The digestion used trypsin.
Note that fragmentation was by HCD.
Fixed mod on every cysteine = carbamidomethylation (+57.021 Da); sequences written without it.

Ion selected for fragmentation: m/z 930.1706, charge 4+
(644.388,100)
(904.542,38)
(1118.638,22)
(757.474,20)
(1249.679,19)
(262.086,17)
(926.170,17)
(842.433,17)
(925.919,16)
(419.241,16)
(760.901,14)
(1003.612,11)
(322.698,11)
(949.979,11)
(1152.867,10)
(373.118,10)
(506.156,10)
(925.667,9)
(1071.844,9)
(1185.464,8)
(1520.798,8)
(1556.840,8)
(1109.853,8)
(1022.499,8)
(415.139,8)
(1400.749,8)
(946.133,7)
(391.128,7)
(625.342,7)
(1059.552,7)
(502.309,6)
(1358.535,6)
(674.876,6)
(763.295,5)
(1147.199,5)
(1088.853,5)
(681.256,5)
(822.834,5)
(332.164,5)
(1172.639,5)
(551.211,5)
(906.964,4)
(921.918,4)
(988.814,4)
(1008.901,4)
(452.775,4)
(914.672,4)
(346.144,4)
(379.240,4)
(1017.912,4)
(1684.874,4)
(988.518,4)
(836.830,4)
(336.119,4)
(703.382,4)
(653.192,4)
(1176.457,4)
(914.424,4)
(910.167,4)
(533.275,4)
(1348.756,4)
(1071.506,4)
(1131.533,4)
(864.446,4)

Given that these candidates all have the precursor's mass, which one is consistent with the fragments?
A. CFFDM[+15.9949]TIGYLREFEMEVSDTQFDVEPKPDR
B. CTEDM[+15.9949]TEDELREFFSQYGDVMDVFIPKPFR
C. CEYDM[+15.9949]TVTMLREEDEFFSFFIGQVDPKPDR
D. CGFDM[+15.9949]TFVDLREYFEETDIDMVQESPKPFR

B

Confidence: confident, 99%
Peaks accounted for:
y3	419.24
y5	644.39
y5(2+)	322.70
y6	757.47
y6(2+)	379.24
y7	904.54
y7(2+)	452.78
y8	1003.61
y8(2+)	502.31
y9	1118.64
y10	1249.68
y10(2+)	625.34
y11	1348.76
y11(2+)	674.88
y13	1520.80
y13(2+)	760.90
y14(2+)	842.43
y16(2+)	949.98
y21(3+)	864.45
y24(3+)	988.81
y25(3+)	1022.50
y26(3+)	1071.51
y27(3+)	1109.85
y28(3+)	1152.87
b2	262.09
b3	391.13
b4	506.16
b5	653.19
b12(2+)	763.30
b13(2+)	836.83
b16(2+)	1017.91
b19(2+)	1185.46
b3-18	373.12
b16-18(2+)	1008.90
b19-18(2+)	1176.46
precursor-18(4+)	925.67
precursor-17(4+)	925.92
internal YGD	336.12
internal DVM	346.14
precursor-17(4+) 13C	926.17
y26(3+) 13C	1071.84